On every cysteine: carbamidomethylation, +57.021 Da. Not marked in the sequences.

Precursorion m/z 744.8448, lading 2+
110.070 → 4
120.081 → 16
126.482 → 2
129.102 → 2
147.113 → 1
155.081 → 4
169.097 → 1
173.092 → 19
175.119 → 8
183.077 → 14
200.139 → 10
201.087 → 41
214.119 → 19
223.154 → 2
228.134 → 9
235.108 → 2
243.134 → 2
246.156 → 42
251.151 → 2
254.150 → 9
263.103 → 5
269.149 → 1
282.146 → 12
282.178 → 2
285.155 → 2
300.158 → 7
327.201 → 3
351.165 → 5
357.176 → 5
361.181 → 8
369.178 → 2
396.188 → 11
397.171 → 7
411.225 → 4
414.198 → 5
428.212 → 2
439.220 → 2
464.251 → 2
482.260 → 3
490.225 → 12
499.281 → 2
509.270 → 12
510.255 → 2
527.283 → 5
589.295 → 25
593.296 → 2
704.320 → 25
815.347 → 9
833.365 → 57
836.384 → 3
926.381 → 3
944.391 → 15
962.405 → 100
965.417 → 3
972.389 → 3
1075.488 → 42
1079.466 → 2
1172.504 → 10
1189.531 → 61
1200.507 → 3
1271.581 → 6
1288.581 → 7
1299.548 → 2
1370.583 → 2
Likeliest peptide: EAVNLEEDVEDAR - very strong
Modifications: none; Chemical formula: C60H97N17O27; Monoisotopic mass: 1487.6740 Da; Error: +0.7 ppm; Matched intensity: 85%; Bonds covered: 11 of 12; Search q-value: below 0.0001
Identified fragments:
* 175.12 = y1
* 246.16 = y2
* 361.18 = y3
* 490.23 = y4
* 589.30 = y5
* 704.32 = y6
* 833.37 = y7
* 962.41 = y8
* 1075.49 = y9
* 1189.53 = y10
* 201.09 = b2
* 300.16 = b3
* 414.20 = b4
* 527.28 = b5
* 815.35 = y7-H2O
* 944.39 = y8-H2O
* 1172.50 = y10-NH3
* 1271.58 = y11-NH3
* 183.08 = b2-H2O
* 282.15 = b3-H2O
* 396.19 = b4-H2O
* 397.17 = b4-NH3
* 509.27 = b5-H2O
* 510.26 = b5-NH3
* 173.09 = a2
* 200.14 = int. NL-CO
* 214.12 = int. VN
* 228.13 = int. NL
* 243.13 = int. LE
* 285.16 = int. AVN
* 327.20 = int. VNL
* 357.18 = int. NLE
Further peaks fit a co-eluting peptide: FDFNEDQM[+15.9949]AVEK/2 at m/z 744.82, with y1 147.11, b2 263.10, y5 593.30, y7 836.38, y8 965.42, y9 1079.47

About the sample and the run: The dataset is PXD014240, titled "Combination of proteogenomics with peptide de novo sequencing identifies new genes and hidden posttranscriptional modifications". The origin of the sample is Sordaria macrospora. Experimental condition: strain: R19027 (wild type); genotype: wild type; genome: PRJNA391581; material: mycelium; time: 7 days; medium: BMM liquid medium; method: trypsin digestion, pH 8. Protein cleavage by trypsin.